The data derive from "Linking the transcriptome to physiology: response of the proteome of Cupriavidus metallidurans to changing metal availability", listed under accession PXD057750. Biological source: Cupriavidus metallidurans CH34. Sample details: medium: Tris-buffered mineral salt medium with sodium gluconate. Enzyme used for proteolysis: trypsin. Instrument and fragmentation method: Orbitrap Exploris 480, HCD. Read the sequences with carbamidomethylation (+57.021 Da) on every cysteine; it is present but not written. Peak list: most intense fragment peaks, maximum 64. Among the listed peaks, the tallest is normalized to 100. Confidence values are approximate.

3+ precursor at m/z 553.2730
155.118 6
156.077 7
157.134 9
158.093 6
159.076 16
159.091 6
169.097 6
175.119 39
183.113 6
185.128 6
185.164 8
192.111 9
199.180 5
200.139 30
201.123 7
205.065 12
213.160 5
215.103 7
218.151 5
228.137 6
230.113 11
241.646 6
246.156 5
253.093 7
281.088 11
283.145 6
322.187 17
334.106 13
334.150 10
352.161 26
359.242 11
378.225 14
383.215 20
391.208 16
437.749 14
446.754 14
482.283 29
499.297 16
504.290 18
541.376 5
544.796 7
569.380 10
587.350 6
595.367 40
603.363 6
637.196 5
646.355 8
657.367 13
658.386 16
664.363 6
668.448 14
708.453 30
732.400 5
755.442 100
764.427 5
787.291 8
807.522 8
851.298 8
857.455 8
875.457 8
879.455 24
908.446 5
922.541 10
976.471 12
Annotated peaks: {"y1+": 175.119, "y2+": 246.156, "y3+": 383.215, "y3++": 192.111, "y4+": 482.283, "y4++": 241.646, "y5+": 595.367, "y6+": 708.453, "y7+": 807.522, "y8+": 922.541, "b2+": 205.065, "b3+": 334.106, "b6+": 637.196, "b8+": 851.298, "y1-NH3+": 158.093, "b8-CH4SO+": 787.291}
Candidate: M[+15.9949]GEMGDVDVLLVHAR, 98%
Mods: oxidation on M1
Monoisotopic mass: 1656.7964 Da
Precursor error: +0.5 ppm
Explained intensity: 30%
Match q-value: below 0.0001
Protein: ABC-type tungstate transport system, permease component (Rmet_0895, Q1LPZ5)
Protein positions: 82-96
Protein's organism: Cupriavidus metallidurans
Order taken from the database: M1-G2, M4-D6